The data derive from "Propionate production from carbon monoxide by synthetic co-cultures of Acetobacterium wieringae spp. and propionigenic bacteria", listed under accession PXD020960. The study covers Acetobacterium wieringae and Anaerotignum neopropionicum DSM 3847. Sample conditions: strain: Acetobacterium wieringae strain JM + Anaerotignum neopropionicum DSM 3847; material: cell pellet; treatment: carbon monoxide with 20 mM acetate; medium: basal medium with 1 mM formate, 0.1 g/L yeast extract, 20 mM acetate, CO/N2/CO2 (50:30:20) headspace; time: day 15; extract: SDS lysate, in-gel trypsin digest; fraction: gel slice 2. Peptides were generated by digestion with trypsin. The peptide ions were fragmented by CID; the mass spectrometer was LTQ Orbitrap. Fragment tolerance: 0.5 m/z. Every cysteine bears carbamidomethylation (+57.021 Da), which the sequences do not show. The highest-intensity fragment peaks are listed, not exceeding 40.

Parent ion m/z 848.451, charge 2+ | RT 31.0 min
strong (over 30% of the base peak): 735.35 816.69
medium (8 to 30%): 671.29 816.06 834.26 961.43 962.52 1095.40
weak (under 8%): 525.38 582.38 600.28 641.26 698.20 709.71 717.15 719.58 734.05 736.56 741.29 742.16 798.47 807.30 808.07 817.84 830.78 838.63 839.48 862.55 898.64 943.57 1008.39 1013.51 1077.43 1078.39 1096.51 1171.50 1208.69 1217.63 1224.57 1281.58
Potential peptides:
1) LTSLGFDKVPICM[Oxidation]AK | high
Modifications: oxidation on M13
Chemical formula: C75H126N18O22S2
Theoretical neutral mass: 1694.8736 Da
Explained intensity: 32%
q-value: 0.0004
Residues the ladder does not order: L1-T2, S3-L4, D7-K8, P10-I11, C12-K15
Matched peaks:
641.26 y11++
735.35 y6+
741.29 y13++
834.26 y7+
839.48 precursor-H2O++
862.55 b8+
943.57 b9-H2O+
961.43 b9+
1077.43 y9+
1078.39 y9+ M+1
1171.50 b11+
1224.57 y10+
1281.58 y11+